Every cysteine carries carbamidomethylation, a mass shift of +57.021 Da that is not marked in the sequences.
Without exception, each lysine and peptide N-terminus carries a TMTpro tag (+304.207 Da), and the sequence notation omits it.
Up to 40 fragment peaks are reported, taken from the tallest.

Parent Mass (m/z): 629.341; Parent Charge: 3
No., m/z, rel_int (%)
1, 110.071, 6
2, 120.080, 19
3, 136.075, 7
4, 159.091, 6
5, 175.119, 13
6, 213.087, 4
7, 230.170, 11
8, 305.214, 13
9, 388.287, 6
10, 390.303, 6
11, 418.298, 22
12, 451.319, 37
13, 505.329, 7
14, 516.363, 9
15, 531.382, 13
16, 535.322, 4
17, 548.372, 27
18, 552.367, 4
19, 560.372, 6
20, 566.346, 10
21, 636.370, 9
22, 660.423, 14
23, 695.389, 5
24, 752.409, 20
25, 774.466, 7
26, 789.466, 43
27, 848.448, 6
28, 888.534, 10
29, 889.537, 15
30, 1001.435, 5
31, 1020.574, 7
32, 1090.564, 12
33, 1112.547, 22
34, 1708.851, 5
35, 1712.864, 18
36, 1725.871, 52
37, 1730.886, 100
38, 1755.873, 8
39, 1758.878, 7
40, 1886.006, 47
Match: unassigned
Precursor neutral mass: 1885.001 Da

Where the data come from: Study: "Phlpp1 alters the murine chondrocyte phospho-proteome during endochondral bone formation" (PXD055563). Sample species: Mus musculus. The sample: material: chondrocytes; extract: total protein (unenriched); fraction: 12. Protease: trypsin. Instrument for these spectra: Orbitrap Fusion Lumos.